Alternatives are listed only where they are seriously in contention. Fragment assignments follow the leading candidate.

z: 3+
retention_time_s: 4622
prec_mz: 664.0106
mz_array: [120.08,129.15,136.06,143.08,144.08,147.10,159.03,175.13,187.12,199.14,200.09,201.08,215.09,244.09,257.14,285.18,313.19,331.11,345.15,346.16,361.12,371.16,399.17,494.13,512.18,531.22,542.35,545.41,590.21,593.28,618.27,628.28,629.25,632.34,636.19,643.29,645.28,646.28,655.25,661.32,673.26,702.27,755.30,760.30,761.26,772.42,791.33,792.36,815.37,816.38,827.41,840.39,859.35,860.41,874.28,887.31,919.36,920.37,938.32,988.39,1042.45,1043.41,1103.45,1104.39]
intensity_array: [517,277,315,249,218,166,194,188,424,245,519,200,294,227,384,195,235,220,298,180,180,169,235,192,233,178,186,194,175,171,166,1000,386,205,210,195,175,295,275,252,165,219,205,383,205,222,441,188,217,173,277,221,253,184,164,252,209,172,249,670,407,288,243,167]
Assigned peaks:
ion	m/z
imm(F)	120.08
y1	147.10
a2	187.12
b2	215.09
y6^2	331.11
y5	590.21
y6	661.32
y13^2	702.27
b8-H2O	755.30
y7	760.30
y7 M+1	761.26
y8	859.35
b9	887.31
y10	1103.45
y10 M+1	1104.39
Putative peptide: DVISATGENPFVVAEVQSK 99%
Modified residues: none
Monoisotopic mass: 1989.0055 Da
Backbone bonds with an ion: 8 of 18
Source protein: Dystonin-like (A0A913WYD5)
Organism: Exaiptasia diaphana
Neutral mass: 1989.010 Da
Order not shown by the fragments: D1-V2, I3-T6, G7-N9, P10-F11, E15-S18

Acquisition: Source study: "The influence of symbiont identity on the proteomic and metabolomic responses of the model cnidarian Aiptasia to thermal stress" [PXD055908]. Biological source: Exaiptasia diaphana. Enzyme: trypsin. The spectra come from Orbitrap Fusion Lumos, and fragmentation was by HCD. Fragments were measured at unit resolution, so match them within 0.5 m/z.